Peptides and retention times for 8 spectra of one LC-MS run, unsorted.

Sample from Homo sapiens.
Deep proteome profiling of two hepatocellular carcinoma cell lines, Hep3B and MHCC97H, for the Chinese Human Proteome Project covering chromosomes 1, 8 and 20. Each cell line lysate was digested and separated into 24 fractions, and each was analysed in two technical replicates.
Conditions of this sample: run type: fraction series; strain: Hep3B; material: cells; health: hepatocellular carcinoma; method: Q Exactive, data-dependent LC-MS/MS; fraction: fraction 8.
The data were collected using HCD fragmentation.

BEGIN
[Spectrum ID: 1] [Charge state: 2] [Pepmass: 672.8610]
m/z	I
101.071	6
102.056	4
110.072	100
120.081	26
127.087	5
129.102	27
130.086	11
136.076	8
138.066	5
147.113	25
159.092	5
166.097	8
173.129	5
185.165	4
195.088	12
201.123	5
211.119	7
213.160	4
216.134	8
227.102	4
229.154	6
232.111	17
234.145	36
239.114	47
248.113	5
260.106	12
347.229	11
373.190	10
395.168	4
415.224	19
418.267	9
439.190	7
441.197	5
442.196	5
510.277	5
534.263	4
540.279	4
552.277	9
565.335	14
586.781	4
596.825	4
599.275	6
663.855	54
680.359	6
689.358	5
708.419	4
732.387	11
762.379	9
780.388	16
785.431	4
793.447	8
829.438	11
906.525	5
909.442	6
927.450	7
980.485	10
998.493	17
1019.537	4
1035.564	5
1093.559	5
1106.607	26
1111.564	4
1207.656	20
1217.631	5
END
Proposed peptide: HTAEILDFALSK
Confidence in the match: secure, 99%
Alternative assignments: none in contention
Fragment annotation: 102.056 is E immonium; 110.072 is H immonium; 120.081 is F immonium; 129.102 is y1-H2O; 130.086 is y1-NH3; 147.113 is y1; 173.129 is int(LS-CO); 201.123 is int(LS); 211.119 is a2; 216.134 is y2-H2O; 234.145 is y2; 239.114 is b2; 347.229 is y3; 418.267 is y4; 439.190 is b4; 534.263 is b5-H2O; 552.277 is b5; 565.335 is y5; 663.855 is p-H2O^2+; 680.359 is y6; 762.379 is b7-H2O; 780.388 is b7; 793.447 is y7; 906.525 is y8; 909.442 is b8-H2O; 927.450 is b8; 980.485 is b9-H2O; 998.493 is b9; 1035.564 is y9; 1093.559 is b10-H2O; 1106.607 is y10; 1111.564 is b10; 1207.656 is y11
Retention time: 34.0 min

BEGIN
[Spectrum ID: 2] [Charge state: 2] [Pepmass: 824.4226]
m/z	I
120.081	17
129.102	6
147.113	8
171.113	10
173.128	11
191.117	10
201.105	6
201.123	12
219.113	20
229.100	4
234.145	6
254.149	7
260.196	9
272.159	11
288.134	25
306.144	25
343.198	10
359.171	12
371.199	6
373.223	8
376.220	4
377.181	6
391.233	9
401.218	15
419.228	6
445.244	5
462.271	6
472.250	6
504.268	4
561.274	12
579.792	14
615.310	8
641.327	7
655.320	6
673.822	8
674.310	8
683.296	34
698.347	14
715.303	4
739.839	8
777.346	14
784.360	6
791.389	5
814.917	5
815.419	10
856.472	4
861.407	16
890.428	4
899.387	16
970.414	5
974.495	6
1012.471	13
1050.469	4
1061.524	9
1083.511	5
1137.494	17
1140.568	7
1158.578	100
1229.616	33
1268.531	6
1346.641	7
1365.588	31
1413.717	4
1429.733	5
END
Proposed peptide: FASIAPSIYGHEDIK
Confidence in the match: secure, 99%
Alternative assignments: none in contention
Fragment annotation: 120.081 is F immonium; 129.102 is y1-H2O; 147.113 is y1; 173.128 is int(SI-CO); 191.117 is a2; 201.105 is b2-H2O; 201.123 is int(SI); 219.113 is b2; 254.149 is int(ASI-H2O); 260.196 is y2; 272.159 is int(ASI); 288.134 is b3-H2O; 306.144 is b3; 343.198 is int(ASIA); 391.233 is a4; 401.218 is b4-H2O; 419.228 is b4; 472.250 is b5-H2O; 504.268 is y4; 579.792 is y10^2+; 615.310 is y11^2+; 641.327 is y5; 655.320 is int(PSIYGH); 698.347 is y6; 815.419 is p-H2O^2+; 861.407 is y7; 974.495 is y8; 1061.524 is y9; 1140.568 is y10-H2O; 1158.578 is y10; 1229.616 is y11; 1429.733 is y13
Retention time: 28.3 min

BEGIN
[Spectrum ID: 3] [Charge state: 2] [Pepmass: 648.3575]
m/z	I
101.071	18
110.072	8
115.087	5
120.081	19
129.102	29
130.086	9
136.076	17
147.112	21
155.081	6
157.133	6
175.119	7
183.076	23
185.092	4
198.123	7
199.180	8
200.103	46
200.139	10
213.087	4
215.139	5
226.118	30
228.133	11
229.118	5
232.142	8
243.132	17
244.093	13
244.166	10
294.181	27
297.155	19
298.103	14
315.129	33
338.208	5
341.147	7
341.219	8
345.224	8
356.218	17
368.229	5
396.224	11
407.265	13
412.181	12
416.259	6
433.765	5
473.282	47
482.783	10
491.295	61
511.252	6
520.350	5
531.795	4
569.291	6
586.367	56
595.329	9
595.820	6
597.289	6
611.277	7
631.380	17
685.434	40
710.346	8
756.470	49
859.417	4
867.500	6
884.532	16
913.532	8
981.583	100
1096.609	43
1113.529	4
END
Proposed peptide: AQDPQAVLGALGR
Confidence in the match: secure, 99%
Alternative assignments: none in contention
Fragment annotation: 101.071 is Q immonium; 175.119 is y1; 183.076 is b2-NH3; 185.092 is int(DP-CO); 198.123 is int(PQ-CO); 200.103 is b2; 213.087 is int(DP); 226.118 is int(PQ); 232.142 is y2; 244.093 is int(QD); 297.155 is int(PQA); 298.103 is b3-NH3; 315.129 is b3; 341.147 is int(QDP); 341.219 is int(AVLG); 345.224 is y3; 396.224 is int(PQAV); 412.181 is b4; 416.259 is y4; 473.282 is y5; 482.783 is y10-NH3^2+; 491.295 is y10^2+; 586.367 is y6; 611.277 is b6; 685.434 is y7; 710.346 is b7; 756.470 is y8; 867.500 is y9-NH3; 884.532 is y9; 981.583 is y10; 1096.609 is y11
Retention time: 31.0 min

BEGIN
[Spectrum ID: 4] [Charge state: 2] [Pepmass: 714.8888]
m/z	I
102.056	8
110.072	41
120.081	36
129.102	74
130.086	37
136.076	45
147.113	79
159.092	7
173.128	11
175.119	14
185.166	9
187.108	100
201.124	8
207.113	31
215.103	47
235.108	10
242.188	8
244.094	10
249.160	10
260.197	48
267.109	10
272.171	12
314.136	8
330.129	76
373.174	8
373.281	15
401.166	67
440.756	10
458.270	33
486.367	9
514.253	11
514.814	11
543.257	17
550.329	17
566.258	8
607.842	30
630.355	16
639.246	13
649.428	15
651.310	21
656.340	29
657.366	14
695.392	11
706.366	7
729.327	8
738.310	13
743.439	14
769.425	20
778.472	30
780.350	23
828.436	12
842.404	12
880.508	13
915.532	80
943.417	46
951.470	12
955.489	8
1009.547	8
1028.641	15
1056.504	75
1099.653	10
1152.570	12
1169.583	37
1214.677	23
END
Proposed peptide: DVDAIHEYLLLK
Confidence in the match: secure, 99%
Alternative assignments: none in contention
Fragment annotation: 102.056 is E immonium; 110.072 is H immonium; 129.102 is y1-H2O; 130.086 is y1-NH3; 136.076 is Y immonium; 147.113 is y1; 187.108 is a2; 215.103 is b2; 242.188 is y2-H2O; 260.197 is y2; 267.109 is int(HE); 330.129 is b3; 373.174 is a4; 373.281 is y3; 401.166 is b4; 458.270 is y7^2+; 486.367 is y4; 514.253 is b5; 514.814 is y8^2+; 543.257 is int(IHEY); 550.329 is y9^2+; 607.842 is y10^2+; 649.428 is y5; 651.310 is b6; 778.472 is y6; 780.350 is b7; 915.532 is y7; 943.417 is b8; 1056.504 is b9; 1099.653 is y9; 1169.583 is b10; 1214.677 is y10
Retention time: 37.7 min

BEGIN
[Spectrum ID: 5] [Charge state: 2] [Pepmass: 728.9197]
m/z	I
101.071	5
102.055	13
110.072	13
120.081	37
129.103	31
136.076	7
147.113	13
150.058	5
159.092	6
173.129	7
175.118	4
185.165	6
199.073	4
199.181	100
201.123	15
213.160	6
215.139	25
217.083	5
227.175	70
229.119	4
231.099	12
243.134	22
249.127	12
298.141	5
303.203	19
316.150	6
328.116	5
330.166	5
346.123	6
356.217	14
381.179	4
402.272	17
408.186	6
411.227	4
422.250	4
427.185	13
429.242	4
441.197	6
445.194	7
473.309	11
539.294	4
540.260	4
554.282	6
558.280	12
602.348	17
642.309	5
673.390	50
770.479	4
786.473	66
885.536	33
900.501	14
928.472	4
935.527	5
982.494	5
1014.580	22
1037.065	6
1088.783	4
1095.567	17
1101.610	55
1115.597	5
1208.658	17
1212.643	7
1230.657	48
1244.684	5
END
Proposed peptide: ILESEVIAEAVGVK
Confidence in the match: secure, 99%
Alternative assignments: none in contention
Fragment annotation: 102.055 is E immonium; 129.103 is y1-H2O; 147.113 is y1; 185.165 is int(VI-CO); 199.073 is int(ES-H2O); 199.181 is a2; 201.123 is int(EV-CO); 213.160 is int(VI); 215.139 is int(LE-CO); 217.083 is int(ES); 227.175 is b2; 229.119 is int(EV); 243.134 is int(LE); 298.141 is int(SEV-H2O); 303.203 is y3; 316.150 is int(SEV); 328.116 is int(ESE-H2O); 330.166 is int(LES); 346.123 is int(ESE); 356.217 is b3; 402.272 is y4; 445.194 is int(ESEV); 473.309 is y5; 554.282 is b5-H2O; 602.348 is y6; 673.390 is y7; 786.473 is y8; 885.536 is y9; 1014.580 is y10; 1101.610 is y11; 1212.643 is y12-H2O; 1230.657 is y12
Retention time: 39.4 min

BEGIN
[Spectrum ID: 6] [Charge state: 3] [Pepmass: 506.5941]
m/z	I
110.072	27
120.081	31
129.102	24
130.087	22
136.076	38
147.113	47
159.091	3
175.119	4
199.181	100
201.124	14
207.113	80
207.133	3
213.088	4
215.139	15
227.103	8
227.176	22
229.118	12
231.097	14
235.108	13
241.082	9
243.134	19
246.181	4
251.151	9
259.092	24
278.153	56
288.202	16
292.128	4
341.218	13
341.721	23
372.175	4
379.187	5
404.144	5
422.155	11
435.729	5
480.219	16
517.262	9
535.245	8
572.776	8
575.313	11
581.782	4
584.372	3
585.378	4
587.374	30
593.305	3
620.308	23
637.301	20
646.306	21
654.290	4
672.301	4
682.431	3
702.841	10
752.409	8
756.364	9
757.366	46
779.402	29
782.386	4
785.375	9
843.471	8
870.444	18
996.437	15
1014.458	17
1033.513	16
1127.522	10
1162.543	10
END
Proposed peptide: IIEEYLHLNDMK
Confidence in the match: secure, 99%
Alternative assignments: none in contention
Fragment annotation: 110.072 is H immonium; 129.102 is y1-H2O; 130.087 is y1-NH3; 136.076 is Y immonium; 147.113 is y1; 199.181 is a2; 215.139 is int(IE-CO); 227.176 is b2; 231.097 is int(EE-CO); 241.082 is int(EE-H2O); 243.134 is int(IE); 251.151 is int(LH); 259.092 is int(EE); 278.153 is y2; 372.175 is int(IEE); 379.187 is y6^2+; 404.144 is int(EEY-H2O); 422.155 is int(EEY); 435.729 is y7^2+; 480.219 is int(HLND); 517.262 is y8^2+; 572.776 is y9-H2O^2+; 581.782 is y9^2+; 620.308 is y5; 637.301 is y10-H2O^2+; 646.306 is y10^2+; 702.841 is y11^2+; 757.366 is y6; 870.444 is y7; 1033.513 is y8
Retention time: 31.2 min

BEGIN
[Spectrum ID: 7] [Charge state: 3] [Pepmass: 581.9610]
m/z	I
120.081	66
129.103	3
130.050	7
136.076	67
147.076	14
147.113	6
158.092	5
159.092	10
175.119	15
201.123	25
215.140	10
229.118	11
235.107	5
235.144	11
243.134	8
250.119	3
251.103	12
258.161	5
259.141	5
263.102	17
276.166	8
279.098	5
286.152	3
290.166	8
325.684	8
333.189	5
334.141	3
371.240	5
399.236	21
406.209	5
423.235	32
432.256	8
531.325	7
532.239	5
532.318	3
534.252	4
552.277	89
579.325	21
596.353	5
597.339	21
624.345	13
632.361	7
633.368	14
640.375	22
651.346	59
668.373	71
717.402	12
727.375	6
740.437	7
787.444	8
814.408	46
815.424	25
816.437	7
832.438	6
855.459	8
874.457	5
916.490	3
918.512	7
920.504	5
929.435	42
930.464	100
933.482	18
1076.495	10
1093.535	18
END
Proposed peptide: RELPTAFDYVEFTR
Confidence in the match: secure, 99%
Alternative assignments: none in contention
Fragment annotation: 120.081 is F immonium; 136.076 is Y immonium; 158.092 is y1-NH3; 175.119 is y1; 201.123 is int(VE-CO); 215.140 is int(EL-CO); 229.118 is int(VE); 235.107 is int(FD-CO); 243.134 is int(EL); 251.103 is int(DY-CO); 258.161 is a2; 259.141 is y2-NH3; 263.102 is int(FD); 276.166 is y2; 279.098 is int(DY); 286.152 is b2; 290.166 is b5-H2O^2+; 325.684 is b6-H2O^2+; 334.141 is int(AFD); 371.240 is a3; 399.236 is b3; 406.209 is y3-NH3; 423.235 is y3; 532.239 is int(PTAFD); 552.277 is y4; 579.325 is b5-H2O; 597.339 is b5; 640.375 is a6; 651.346 is y5; 668.373 is b6; 814.408 is y6; 929.435 is y7; 930.464 is b8; 1076.495 is y8; 1093.535 is b9
Retention time: 36.4 min

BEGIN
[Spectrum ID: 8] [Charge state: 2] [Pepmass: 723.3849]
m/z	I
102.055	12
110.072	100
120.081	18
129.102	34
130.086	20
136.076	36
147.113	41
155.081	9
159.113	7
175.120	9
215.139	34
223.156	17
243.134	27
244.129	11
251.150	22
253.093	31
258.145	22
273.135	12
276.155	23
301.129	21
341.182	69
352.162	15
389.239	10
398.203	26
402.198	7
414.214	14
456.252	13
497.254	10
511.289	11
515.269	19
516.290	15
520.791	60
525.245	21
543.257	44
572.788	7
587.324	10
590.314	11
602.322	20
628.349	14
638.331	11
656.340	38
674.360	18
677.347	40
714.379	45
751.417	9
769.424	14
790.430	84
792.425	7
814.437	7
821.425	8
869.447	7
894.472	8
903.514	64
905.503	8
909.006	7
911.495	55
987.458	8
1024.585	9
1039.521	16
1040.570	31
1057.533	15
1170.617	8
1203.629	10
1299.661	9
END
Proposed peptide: ELYHIISSNLEK
Confidence in the match: secure, 99%
Alternative assignments: none in contention
Fragment annotation: 102.055 is a1; 110.072 is H immonium; 129.102 is y1-H2O; 130.086 is y1-NH3; 136.076 is Y immonium; 147.113 is y1; 215.139 is a2; 223.156 is int(HI-CO); 243.134 is b2; 251.150 is int(HI); 258.145 is y2-H2O; 273.135 is int(YH-CO); 276.155 is y2; 301.129 is int(YH); 389.239 is y3; 402.198 is int(ISSN); 414.214 is int(LYH); 520.791 is y9^2+; 525.245 is b4-H2O; 543.257 is b4; 590.314 is y5; 602.322 is y10^2+; 628.349 is a5; 638.331 is b5-H2O; 656.340 is b5; 677.347 is y6; 714.379 is p-H2O^2+; 751.417 is b6-H2O; 769.424 is b6; 790.430 is y7; 903.514 is y8; 1039.521 is b9-H2O; 1040.570 is y9; 1057.533 is b9; 1170.617 is b10; 1203.629 is y10; 1299.661 is b11
Retention time: 28.3 min